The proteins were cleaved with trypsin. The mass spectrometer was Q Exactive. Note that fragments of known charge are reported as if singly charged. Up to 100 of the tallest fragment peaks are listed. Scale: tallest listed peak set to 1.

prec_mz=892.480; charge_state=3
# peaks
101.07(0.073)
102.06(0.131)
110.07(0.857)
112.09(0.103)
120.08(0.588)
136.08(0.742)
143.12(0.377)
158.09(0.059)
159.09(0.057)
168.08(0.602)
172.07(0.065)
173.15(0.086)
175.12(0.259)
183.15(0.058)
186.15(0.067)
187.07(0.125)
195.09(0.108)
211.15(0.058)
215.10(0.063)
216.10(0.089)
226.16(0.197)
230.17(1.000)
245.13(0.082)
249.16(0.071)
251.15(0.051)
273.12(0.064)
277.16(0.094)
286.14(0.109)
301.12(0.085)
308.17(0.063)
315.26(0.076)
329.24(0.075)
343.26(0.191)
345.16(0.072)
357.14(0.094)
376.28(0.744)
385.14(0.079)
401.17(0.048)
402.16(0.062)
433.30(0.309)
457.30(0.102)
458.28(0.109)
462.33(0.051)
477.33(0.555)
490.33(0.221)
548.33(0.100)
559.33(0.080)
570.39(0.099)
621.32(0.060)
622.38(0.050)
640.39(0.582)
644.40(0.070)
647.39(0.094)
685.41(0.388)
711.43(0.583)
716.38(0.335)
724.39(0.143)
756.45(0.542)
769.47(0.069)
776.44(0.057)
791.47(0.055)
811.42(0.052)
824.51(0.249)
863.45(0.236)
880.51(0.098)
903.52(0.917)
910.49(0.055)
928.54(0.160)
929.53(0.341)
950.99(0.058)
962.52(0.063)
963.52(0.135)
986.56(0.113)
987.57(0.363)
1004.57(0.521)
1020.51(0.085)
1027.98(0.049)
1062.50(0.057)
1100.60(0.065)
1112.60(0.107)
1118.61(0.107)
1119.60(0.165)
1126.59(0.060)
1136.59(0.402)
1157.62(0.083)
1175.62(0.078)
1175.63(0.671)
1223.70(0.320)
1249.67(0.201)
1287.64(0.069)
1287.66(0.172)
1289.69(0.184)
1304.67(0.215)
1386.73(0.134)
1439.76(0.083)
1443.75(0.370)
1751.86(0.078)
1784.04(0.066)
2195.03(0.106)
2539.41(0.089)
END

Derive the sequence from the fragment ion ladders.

Precursor neutral mass is 2674.418 Da (m/z 892.480, charge state 3+).

y series, read from the C-terminus, starting from water plus a proton (19.018):
y1 376.28: +357.26 = K(+229.16)
y2 477.33: +101.05 = T
y3 640.39: +163.06 = Y
y4 711.43: +71.04 = A
y5 824.51: +113.08 = L/I
y6 987.57: +163.06 = Y
Delta mass, final y ion to intact peptide (MH+): 1687.86 = a gap that this step does not resolve

b-ion ladder, read starting at the N-terminus, from a single proton (1.007):
b1 329.24: +328.23 = V with the terminal +229.16
b2 457.30: +128.06 = Q
b3 570.39: +113.09 = L/I
b4 685.41: +115.02 = D
b5 756.45: +71.04 = A
b6 903.52: +147.07 = F
b7 1004.57: +101.05 = T
b8 1118.61: +114.04 = N
b9 1175.62: +57.01 = G
b10 1304.67: +129.05 = E

Given the precursor mass, the b ion at 1304.67 and the y ion at 987.57 break bonds that are 384.19 apart: a gap that this step does not resolve

From these steps alone: [+229.1629]-VQLDAFTNGE{384.19}YLAYTK[+229.1629]. Mass does not tell L from I, so L stands for either.

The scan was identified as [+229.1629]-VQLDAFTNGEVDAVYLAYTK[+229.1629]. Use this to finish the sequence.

384.19: VDAV, 384.201 by calculation
Total: 2674.426 Da calculated, 2674.418 Da from the precursor.

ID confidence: fairly confident, 90%
Runners-up: [+229.1629]-VQLDAFTNGEVDAVYIAYTK[+229.1629] - doubtful, 5%
Matched peaks (best match): 230.17 = tag ion, 903.52 = b6, 376.28 = y1, 136.08 = Y immonium, 120.08 = F immonium, 711.43 = y4, 640.39 = y3, 477.33 = y2, 756.45 = b5, 1004.57 = b7, 685.41 = b4, 987.57 = y6, 824.51 = y5, 1304.67 = b10, 1386.73 = b11-NH3, 102.06 = E immonium, 187.07 = internal-DA, 986.56 = b7-H2O, 286.14 = internal-GEV, 1118.61 = b8, 457.30 = b2, 570.39 = b3, 277.16 = internal-YL, 216.10 = internal-TN, 301.12 = internal-NGE, 1157.62 = b9-H2O, 1175.62 = b9, 329.24 = b1, 101.07 = Q immonium, 249.16 = internal-YL-CO, 1287.64 = b10-NH3, 172.07 = internal-NG, 1100.60 = b8-H2O, 273.12 = internal-TNG, 215.10 = internal-VD, 402.16 = internal-TNGE, 622.38 = y3-H2O, 401.17 = internal-GEVD